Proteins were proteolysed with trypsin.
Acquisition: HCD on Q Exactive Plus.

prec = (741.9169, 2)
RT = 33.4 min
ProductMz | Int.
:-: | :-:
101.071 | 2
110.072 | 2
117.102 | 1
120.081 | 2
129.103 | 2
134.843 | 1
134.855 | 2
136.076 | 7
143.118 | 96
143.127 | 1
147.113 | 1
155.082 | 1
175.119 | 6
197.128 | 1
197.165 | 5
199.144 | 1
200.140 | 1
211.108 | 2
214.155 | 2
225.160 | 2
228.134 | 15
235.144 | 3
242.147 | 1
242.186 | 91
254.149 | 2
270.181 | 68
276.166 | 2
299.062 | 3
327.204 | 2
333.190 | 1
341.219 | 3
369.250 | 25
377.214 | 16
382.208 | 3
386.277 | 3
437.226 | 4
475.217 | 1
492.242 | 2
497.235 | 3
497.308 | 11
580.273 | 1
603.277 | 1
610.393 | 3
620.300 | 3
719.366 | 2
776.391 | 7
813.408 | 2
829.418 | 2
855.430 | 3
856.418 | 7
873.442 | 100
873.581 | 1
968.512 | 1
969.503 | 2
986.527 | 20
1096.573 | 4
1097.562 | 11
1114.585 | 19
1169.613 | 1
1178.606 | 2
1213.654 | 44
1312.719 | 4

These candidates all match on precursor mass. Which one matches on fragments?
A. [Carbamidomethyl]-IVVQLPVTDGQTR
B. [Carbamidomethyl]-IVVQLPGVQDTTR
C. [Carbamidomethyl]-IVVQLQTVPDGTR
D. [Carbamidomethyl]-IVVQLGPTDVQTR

Answer: B

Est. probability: 85%
Peak assignments: 175.12 is y1+; 276.17 is y2+; 377.21 is y3+; 492.24 is y4+; 620.30 is y5+; 719.37 is y6+; 776.39 is y7+; 873.44 is y8+; 437.23 is y8++; 986.53 is y9+; 1114.59 is y10+; 1213.65 is y11+; 1312.72 is y12+; 270.18 is b2+; 369.25 is b3+; 497.31 is b4+; 610.39 is b5+; 475.22 is y4-NH3+; 603.28 is y5-NH3+; 855.43 is y8-H2O+; 856.42 is y8-NH3+; 968.51 is y9-H2O+; 969.50 is y9-NH3+; 1096.57 is y10-H2O+; 1097.56 is y10-NH3+; 143.12 is a1+; 242.19 is a2+; 155.08 is int. PG; 199.14 is int. VV; 200.14 is int. VQ-CO; 228.13 is int. VQ; 254.15 is int. PGV; 327.20 is int. VVQ; 341.22 is int. VQL; 382.21 is int. PGVQ; 497.24 is int. PGVQD; 101.07 is imm(Q)